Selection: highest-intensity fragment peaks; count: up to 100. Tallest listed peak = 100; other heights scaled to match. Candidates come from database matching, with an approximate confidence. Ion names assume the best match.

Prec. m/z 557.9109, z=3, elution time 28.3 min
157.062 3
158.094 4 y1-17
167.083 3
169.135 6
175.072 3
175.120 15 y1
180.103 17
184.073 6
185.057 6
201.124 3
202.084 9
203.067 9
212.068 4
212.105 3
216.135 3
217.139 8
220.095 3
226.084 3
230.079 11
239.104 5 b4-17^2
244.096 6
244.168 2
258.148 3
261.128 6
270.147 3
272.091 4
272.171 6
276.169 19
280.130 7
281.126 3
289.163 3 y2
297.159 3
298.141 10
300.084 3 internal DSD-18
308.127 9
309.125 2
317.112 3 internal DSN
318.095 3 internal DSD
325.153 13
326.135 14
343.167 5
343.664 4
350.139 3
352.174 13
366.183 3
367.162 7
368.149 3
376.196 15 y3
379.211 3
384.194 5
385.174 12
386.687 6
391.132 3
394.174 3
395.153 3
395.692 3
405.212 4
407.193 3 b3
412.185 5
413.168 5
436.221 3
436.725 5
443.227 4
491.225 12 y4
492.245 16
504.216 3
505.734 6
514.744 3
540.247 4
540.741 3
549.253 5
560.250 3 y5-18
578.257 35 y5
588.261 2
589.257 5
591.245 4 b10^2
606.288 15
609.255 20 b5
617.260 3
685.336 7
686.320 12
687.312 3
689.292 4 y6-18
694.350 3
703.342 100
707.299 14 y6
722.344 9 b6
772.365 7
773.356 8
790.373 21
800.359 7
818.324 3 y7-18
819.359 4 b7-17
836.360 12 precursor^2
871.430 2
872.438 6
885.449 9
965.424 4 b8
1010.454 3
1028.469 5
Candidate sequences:
- KYDSDINEESDSNR	0.99
Mods: none; Calculated mass: 1670.7020 Da; Precursor error: +5.3 ppm; Matched intensity: 24%; Bond coverage: 9 of 13; Neutral mass: 1670.711 Da; Stretches of unproven order: K1-D3, S4-D5, N7-E8

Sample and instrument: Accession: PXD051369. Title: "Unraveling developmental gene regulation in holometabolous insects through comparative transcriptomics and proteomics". Derived from Bombyx mori. Conditions of this sample: material: whole animal; time: egg, freshly laid (white); stage: egg. The protein sample was treated with trypsin for digestion. Acquisition: HCD on Orbitrap Exploris 480.